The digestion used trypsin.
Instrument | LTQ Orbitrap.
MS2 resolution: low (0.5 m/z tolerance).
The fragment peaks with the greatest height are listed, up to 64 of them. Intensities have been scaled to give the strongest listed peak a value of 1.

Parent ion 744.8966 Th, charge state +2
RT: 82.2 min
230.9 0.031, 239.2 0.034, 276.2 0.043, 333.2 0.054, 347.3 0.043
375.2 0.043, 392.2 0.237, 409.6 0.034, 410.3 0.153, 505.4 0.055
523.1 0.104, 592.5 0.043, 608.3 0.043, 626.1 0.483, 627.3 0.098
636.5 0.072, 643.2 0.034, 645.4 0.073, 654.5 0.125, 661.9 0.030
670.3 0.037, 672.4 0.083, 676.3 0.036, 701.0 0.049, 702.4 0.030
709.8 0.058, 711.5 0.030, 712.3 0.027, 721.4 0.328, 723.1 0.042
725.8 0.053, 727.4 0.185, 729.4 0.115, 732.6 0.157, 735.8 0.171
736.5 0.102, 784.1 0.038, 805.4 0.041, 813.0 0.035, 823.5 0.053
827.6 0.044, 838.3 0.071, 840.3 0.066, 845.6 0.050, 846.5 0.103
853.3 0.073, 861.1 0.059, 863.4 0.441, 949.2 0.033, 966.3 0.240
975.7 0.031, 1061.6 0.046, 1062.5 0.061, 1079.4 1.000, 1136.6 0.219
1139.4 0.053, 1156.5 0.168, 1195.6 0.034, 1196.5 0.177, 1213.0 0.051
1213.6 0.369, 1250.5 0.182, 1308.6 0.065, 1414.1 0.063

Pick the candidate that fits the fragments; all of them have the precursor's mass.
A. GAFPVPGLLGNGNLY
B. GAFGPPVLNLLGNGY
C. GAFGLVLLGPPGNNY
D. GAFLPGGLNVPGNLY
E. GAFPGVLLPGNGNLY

GAFGPPVLNLLGNGY (B).

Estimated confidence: 99%
Matched peaks: 523.1 [y_5]; 608.3 [b_7-H2O]; 626.1 [b_7]; 735.8 [precursor-H2O 2+]; 736.5 [precursor-NH3 2+]; 853.3 [b_9]; 863.4 [y_8]; 966.3 [b_10]; 1062.5 [b_11-NH3]; 1079.4 [b_11]; 1136.6 [b_12]; 1139.4 [y_11-NH3]; 1156.5 [y_11]; 1195.6 [y_12-H2O]; 1196.5 [y_12-NH3]; 1213.6 [y_12]; 1250.5 [b_13]